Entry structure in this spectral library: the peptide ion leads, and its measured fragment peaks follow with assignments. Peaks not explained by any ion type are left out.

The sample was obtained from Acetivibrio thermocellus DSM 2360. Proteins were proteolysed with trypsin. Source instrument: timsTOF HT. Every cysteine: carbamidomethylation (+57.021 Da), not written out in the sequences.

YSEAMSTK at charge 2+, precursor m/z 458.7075
288.1194 (12%) internal SEA
335.1902 (14%) y3
448.2171 (7%) y4-18
466.2308 (5%) y4
537.2670 (24%) y5
666.3124 (35%) y6
735.3336 (13%) y7-18
753.3411 (100%) y7
Confidence: 99%

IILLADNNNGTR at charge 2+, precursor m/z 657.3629
199.1817 (12%) a2
227.1772 (25%) b2
340.2589 (41%) b3
411.2997 (10%) internal ILLA
430.2086 (6%) y4-17
447.2302 (10%) y4
487.7409 (7%) y9^2
544.2784 (14%) y10^2
675.3174 (23%) y6
773.3147 (8%) y7-17
790.3393 (45%) y7
844.3546 (8%) y8-17
861.3830 (100%) y8
974.4641 (54%) y9
1087.5430 (38%) y10
Confidence: 99%

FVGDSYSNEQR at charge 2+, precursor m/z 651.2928
219.1508 (13%) a2
247.1427 (32%) b2
415.1967 (8%) y3-17
432.2169 (8%) y3
433.2014 (9%) y7-18^2
506.2222 (9%) b5
577.7589 (9%) y10^2
615.2827 (9%) y5-18
633.3018 (36%) y5
796.3617 (45%) y6
883.3840 (58%) y7
1037.4331 (13%) y9-18
1055.4391 (100%) y9
1110.4460 (8%) b10-17
Confidence: 99%

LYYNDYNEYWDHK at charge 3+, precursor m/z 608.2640
249.1601 (96%) a2
253.0944 (9%) internal DH
266.1605 (11%) y2-18
277.1566 (30%) b2
278.1152 (32%) internal YN
284.1719 (48%) y2
299.1387 (53%) internal YY-28
327.1359 (12%) internal YY
381.1867 (13%) y3-18
393.1410 (100%) internal YND
399.2001 (58%) y3
407.1541 (10%) internal YNE
440.2210 (16%) b3
441.1784 (11%) internal YYN
507.1846 (12%) internal NDYN
556.2041 (29%) internal YYND
567.2657 (20%) y4-18
569.2354 (12%) y8-17^2
577.7473 (28%) y8^2
585.2751 (89%) y4
602.2368 (11%) internal YWDH
626.2579 (12%) y9-18^2
635.2618 (20%) y9^2
652.2620 (8%) b5-17
669.2871 (29%) b5
683.7745 (18%) y10-17^2
692.2808 (58%) y10^2
730.3295 (14%) y5-18
748.3417 (74%) y5
765.3045 (36%) y11-17^2
773.8140 (75%) y11^2
774.3174 (79%) y11^2 13C
832.3594 (10%) b6
846.3430 (9%) y12-18^2
846.8370 (22%) y12-17^2
855.3472 (43%) y12^2
859.3719 (21%) y6-18
877.3836 (45%) y6
973.4257 (9%) y7-18
974.4036 (20%) y7-17
991.4265 (63%) y7
1154.4866 (29%) y8
1269.5125 (22%) y9
1383.5641 (17%) y10
Confidence: 99%

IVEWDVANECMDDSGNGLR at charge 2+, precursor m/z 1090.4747
342.2005 (39%) b3
345.2238 (11%) y3
413.1459 (13%) internal EWD-18
431.1553 (17%) internal EWD
516.2875 (21%) y5
528.2841 (45%) b4
530.2226 (20%) internal VEWD
603.3173 (42%) y6
643.3109 (70%) b5
714.3831 (14%) a6
742.3770 (94%) b6
813.4211 (31%) b7
833.3766 (40%) y8
919.8676 (27%) y16^2
927.4639 (28%) b8
984.4081 (36%) y17^2
1081.4550 (64%) precursor-18^2
1081.9537 (100%) precursor-17^2
1124.4497 (13%) y10
1367.5496 (19%) y12
Confidence: 99%

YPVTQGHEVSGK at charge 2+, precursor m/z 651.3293
291.1653 (16%) y3
324.1289 (20%) internal GHE
360.1950 (48%) b3
390.2392 (11%) y4
452.1927 (12%) internal QGHE
483.2563 (8%) internal PVTQG
519.2767 (18%) y5
569.7971 (100%) y11^2
620.3175 (12%) internal PVTQGH
656.3351 (10%) y6
713.3619 (13%) y7
823.4172 (22%) y8-18
824.3828 (13%) y8-17
841.4174 (37%) y8
912.4301 (20%) b8
924.4628 (6%) y9-18
942.4667 (54%) y9
1011.4778 (18%) b9
1023.5121 (17%) y10-18
1024.5000 (7%) y10-17
1041.5254 (39%) y10
Confidence: 99%